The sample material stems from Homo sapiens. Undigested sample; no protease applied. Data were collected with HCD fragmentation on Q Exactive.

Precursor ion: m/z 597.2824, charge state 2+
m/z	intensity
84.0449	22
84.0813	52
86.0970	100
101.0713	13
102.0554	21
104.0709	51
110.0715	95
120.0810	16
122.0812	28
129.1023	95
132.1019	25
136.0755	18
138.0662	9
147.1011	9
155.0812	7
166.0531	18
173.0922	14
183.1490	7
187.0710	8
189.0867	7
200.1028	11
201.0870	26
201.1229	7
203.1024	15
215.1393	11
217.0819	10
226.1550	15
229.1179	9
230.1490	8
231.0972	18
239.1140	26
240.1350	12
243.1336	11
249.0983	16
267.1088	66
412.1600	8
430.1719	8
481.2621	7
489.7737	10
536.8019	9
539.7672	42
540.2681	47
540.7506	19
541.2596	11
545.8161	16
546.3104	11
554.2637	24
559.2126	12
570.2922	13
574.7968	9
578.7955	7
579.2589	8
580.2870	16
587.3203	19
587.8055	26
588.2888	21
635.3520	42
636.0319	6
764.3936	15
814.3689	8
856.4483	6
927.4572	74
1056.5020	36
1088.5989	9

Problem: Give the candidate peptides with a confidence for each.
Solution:
1) HEYEPYSRL (0.99)

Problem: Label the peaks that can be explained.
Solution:
- immonium L/I, 86.0970
- immonium H, 110.0715
- y7, 927.4572
- b2, 267.1088
- y5, 635.3520
- y8, 1056.5020
- a2, 239.1140
- y1, 132.1019
- immonium E-H2O, 84.0449
- immonium E, 102.0554
- immonium Y, 136.0755
- b2-H2O, 249.0983
- y6, 764.3936
- b4, 559.2126
- b3-H2O, 412.1600
- b3, 430.1719

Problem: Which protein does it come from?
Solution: Intermembrane lipid transfer protein VPS13B (VPS13B, Q7Z7G8), residues 604 to 612.

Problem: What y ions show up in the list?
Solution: y1, y5, y6, y7 and y8.